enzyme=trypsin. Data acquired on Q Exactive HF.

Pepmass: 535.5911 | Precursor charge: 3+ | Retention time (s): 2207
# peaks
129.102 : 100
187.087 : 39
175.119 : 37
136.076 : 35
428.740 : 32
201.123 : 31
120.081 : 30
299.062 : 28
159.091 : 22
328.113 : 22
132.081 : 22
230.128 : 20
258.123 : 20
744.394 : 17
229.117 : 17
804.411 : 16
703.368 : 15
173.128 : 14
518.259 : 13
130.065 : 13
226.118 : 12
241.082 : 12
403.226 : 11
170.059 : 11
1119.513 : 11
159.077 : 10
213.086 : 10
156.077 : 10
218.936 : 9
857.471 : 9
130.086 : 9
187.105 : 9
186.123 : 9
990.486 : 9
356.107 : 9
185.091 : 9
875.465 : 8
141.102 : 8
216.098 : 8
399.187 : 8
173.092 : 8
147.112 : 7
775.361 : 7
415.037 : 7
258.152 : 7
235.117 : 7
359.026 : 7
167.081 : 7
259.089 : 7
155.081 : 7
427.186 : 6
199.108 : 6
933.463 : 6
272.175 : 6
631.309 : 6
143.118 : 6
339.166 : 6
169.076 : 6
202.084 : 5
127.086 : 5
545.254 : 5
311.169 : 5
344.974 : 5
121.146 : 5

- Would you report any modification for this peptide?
  Nope.

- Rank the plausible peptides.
  AWVEEDATGKDVER, 0.99

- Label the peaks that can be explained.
  y1: 175.119
Imm-W: 159.091
a2: 230.128
b2: 258.123
y7: 804.411
y6: 703.368
y4: 518.259
y3: 403.226
y10: 1119.513
y9: 990.486
y8: 875.465